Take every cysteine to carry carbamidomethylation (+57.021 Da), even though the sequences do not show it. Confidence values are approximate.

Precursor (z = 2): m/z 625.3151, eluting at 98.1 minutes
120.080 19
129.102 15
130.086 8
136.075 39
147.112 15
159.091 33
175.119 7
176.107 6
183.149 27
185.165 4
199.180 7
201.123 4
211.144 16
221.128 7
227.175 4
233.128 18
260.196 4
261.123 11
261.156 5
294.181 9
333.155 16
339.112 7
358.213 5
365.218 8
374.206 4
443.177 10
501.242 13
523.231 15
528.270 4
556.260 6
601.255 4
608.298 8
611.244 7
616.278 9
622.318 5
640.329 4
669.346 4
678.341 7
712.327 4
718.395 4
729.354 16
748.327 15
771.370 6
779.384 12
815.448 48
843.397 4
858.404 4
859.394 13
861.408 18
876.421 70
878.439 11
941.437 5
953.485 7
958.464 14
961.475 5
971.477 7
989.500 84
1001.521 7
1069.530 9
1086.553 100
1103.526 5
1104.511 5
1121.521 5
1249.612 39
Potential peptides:
1) YPLFLDFANK + a sodium ion in place of a proton (+21.982 Da) (site open) (probable, 90%)
Precursor neutral mass: 1248.616 Da
Peak annotations: 147.112 y1 +K, 261.156 y2 +N, 616.278 y5 +D[Cation:Na]FA, 729.354 y6 +L, 876.421 y7 +F, 989.500 y8 +L, 1086.553 y9 +P, 261.123 b2 +YP, 374.206 b3 +L, 771.370 b6 +FLD[Cation:Na], 1103.526 b9 +FAN, 129.102 y1-H2O, 130.086 y1-NH3, 712.327 y6-NH3, 858.404 y7-H2O, 859.394 y7-NH3, 1069.530 y9-NH3, 971.477 b8-H2O, 233.128 a2, 183.149 int PL-CO, 211.144 int PL, 333.155 int FAN, 358.213 int PLF, 120.080 immonium F, 136.075 immonium Y

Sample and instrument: Experimental condition: organism: Cuerna striata; material: spermatostyles (pooled from several males); extract: SDS-PAGE gel slice, in-gel tryptic digest; fraction: gel slice 4. The protease used was trypsin. The spectra were recorded on Orbitrap Fusion Lumos.